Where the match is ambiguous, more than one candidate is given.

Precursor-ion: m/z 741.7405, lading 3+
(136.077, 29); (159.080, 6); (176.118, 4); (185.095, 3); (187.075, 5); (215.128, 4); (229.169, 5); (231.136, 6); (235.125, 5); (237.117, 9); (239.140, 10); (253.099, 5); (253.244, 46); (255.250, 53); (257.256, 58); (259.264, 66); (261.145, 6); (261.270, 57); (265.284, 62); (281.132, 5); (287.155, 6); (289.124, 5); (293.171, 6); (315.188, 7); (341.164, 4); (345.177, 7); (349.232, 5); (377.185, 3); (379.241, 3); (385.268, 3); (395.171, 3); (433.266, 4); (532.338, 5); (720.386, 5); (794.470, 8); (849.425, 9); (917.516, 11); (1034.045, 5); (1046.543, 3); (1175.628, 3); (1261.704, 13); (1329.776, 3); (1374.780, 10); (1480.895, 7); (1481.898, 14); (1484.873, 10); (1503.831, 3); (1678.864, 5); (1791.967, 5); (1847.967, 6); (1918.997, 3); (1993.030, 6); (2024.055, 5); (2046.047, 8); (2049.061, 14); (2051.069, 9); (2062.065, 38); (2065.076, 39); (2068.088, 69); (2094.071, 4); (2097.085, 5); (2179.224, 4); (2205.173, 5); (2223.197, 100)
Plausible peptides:
  (tmtpro)-AASGEEISTRPFQLVTGR - 0.45
Neutral mass: 2222.200 Da
Peak labels:
720.39: b(5)
849.43: b(6)
917.52: y(8)
1261.70: y(11)
1374.78: y(12)
1503.83: y(13)
1678.86: b(13)
1791.97: b(14)
1847.97: y(17)
2049.06: b(17)
2223.20: precursor

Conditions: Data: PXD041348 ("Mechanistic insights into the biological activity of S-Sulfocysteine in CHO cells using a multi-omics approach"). The sample analysed here came from Cricetulus griseus. Sample conditions: run type: fraction series; strain: CHO-K1 GS; material: cells; extract: tryptic peptides, high pH reversed-phase fraction; fraction: fraction 3. Proteolytic enzyme: trypsin. The mass spectrometer was timsTOF Pro.